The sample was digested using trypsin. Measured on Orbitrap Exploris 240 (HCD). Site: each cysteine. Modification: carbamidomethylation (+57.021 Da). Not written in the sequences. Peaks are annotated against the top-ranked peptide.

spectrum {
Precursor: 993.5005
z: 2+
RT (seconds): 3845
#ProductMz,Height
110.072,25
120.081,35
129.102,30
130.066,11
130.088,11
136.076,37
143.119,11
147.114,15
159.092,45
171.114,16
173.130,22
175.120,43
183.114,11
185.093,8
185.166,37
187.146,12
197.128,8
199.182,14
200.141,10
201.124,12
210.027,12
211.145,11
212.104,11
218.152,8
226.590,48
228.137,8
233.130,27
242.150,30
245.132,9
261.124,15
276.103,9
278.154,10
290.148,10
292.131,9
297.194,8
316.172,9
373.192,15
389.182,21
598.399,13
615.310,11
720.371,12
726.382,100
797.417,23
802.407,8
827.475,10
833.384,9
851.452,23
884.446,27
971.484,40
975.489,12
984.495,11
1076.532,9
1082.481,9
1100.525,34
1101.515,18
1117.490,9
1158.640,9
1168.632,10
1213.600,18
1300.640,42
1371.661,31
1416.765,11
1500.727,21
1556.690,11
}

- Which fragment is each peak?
  175.120 (y1 +R); 290.148 (y2 +D); 726.382 (y6); 797.417 (y7 +A); 884.446 (y8 +S); 971.484 (y9 +S); 1100.525 (y10 +E); 1213.600 (y11 +L); 1300.640 (y12 +S); 1371.661 (y13 +A); 1500.727 (y14 +E); 171.114 (b2 +GI); 242.150 (b3 +A); 373.192 (b4 +M); 615.310 (b6 +LE); 143.119 (a2); 984.495 (prec-H2O^2); 316.172 (internal IAM)

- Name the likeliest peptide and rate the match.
  GIAMLEASLESSAPPLEDR
Reliability: 99%

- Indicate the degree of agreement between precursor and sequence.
  The error is +4.5 ppm relative to the theoretical m/z of 993.4961.

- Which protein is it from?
  Mitochondrial fission 1 protein A (FIS1A, Q9M1J1), residues 72 to 90 (other genes whose proteins hold it: 1).